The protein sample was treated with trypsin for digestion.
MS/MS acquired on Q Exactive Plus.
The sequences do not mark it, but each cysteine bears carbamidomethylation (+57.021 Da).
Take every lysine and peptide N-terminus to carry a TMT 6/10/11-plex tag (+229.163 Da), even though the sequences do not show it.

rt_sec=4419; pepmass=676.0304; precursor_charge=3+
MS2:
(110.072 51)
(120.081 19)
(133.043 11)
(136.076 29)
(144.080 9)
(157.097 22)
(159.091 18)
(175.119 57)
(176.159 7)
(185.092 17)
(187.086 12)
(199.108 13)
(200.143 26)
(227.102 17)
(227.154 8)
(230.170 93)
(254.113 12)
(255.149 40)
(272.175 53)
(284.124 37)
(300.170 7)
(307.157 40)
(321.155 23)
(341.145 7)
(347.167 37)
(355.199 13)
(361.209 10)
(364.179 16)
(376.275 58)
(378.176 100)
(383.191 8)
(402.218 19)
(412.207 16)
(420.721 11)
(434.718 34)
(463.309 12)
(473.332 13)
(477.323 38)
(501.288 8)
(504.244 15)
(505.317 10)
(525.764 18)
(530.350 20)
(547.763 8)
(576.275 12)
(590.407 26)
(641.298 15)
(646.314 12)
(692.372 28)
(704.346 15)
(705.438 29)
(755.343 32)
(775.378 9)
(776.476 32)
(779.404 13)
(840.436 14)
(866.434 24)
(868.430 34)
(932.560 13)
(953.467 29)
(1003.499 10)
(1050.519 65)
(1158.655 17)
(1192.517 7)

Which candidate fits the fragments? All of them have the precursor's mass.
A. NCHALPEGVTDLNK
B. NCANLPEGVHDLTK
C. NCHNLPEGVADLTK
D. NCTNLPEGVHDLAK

C = NCHNLPEGVADLTK.

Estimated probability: 0.99
Interpreted peaks: H immonium at 110.072; C(cam) immonium at 133.043; tag ion at 230.170; internal-PEG at 284.124; b3^2 at 321.155; y1 at 376.275; b4^2 at 378.176; internal-PEGV at 383.191; b5^2 at 434.718; y2 at 477.323; b2 at 504.244; b7^2 at 547.763; b8^2 at 576.275; y3 at 590.407; b3 at 641.298; y4 at 705.438; b4 at 755.343; b12^2 at 775.378; y5 at 776.476; a5 at 840.436; b5 at 868.430; y7 at 932.560; y9 at 1158.655